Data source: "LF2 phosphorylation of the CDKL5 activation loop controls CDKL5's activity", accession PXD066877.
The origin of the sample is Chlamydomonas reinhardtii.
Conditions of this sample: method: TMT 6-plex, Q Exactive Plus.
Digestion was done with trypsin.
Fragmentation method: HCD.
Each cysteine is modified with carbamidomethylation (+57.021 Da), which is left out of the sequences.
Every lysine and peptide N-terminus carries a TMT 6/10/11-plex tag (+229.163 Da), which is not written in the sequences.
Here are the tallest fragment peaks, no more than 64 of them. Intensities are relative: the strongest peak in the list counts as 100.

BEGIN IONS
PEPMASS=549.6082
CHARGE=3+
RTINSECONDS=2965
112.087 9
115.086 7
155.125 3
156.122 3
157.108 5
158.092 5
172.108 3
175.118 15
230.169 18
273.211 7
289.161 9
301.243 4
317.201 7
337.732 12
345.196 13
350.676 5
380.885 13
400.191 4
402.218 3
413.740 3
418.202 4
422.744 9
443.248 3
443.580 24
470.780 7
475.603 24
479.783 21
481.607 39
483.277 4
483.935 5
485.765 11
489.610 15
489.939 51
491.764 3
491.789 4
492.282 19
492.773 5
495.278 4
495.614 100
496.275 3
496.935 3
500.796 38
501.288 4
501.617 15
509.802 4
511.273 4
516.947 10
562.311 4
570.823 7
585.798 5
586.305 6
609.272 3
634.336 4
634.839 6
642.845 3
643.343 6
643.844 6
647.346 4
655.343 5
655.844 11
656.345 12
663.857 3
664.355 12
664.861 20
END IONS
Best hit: DKM[Oxidation]GS[Phospho]REGGR, 90%
Mods: oxidation on M3 and phosphorylation on S5 | Formula: C57[13C]8H114N19[15N]2O24PS | Precursor mass error: +0.9 ppm | Share of listed intensity explained: 15% | Bonds covered: 4 of 9 | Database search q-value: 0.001 | Source protein: Uncharacterized protein (CHLRE_02g097227v5, A0A2K3E239) | Residues: 142-151 | Protein's organism: Chlamydomonas reinhardtii | Measured neutral mass: 1645.803 Da | Order taken from the database: K2-R6
Annotated peaks: 230.169 -> intact tag; 175.118 -> y(1); 345.196 -> b(1); 516.947 -> parent-H3PO4+++; 289.161 -> y(3); 112.087 -> imm R-NH3; 317.201 -> a(1); 158.092 -> y(1)-NH3; 350.676 -> y(7)-H3PO4++; 157.108 -> y(1)-H2O; 418.202 -> y(4); 400.191 -> y(4)-H2O